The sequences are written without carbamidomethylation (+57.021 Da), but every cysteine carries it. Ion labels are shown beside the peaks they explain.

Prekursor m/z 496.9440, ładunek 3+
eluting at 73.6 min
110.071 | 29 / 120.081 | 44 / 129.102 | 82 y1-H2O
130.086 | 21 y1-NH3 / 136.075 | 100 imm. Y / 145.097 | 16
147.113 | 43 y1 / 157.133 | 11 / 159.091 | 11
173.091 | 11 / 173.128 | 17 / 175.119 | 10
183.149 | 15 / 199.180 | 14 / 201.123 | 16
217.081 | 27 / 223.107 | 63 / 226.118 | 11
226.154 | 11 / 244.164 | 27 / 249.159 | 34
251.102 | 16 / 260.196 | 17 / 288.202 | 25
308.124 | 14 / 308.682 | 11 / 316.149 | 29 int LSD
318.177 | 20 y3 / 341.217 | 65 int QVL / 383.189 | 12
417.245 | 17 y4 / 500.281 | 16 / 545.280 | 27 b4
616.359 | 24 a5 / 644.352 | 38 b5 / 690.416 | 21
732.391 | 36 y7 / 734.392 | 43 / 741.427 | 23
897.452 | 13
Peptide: YRPQVLSDIVGNK
Confidence: 99%
Could also be: none close
Modifications: none
Calculated monoisotopic mass: 1487.8096 Da
Precursor error: +0.4 ppm
Explained intensity: 46%
Stretches of unproven order: Y1-Q4, S7-I9, G11-N12

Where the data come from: The enzyme used for digestion was trypsin. MS2 fragmentation method: HCD.